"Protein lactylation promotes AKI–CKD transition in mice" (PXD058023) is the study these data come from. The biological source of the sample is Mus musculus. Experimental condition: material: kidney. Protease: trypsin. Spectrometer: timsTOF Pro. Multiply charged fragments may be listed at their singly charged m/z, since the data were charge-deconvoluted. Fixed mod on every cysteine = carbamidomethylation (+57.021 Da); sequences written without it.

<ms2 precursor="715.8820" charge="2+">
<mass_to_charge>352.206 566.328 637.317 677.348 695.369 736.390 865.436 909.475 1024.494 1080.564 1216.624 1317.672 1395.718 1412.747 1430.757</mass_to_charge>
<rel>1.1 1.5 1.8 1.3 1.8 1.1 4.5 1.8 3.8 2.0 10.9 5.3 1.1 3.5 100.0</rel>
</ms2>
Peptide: LTHK(hib)EVDDLFK (fairly confident, 90%)
Mods: hydroxyisobutyrylation on K4; Monoisotopic mass: 1429.7453 Da; Cleavages seen: 7 of 10; Order taken from the database: H3-K4, L9-K11
Marked peaks: y(5)+ 637.317; y(6)+ 736.390; y(7)+ 865.436; y(9)+ 1216.624; y(10)+ 1317.672; b(4)+ 566.328; b(5)+ 695.369; b(7)+ 909.475; b(8)+ 1024.494; prec+ 1430.757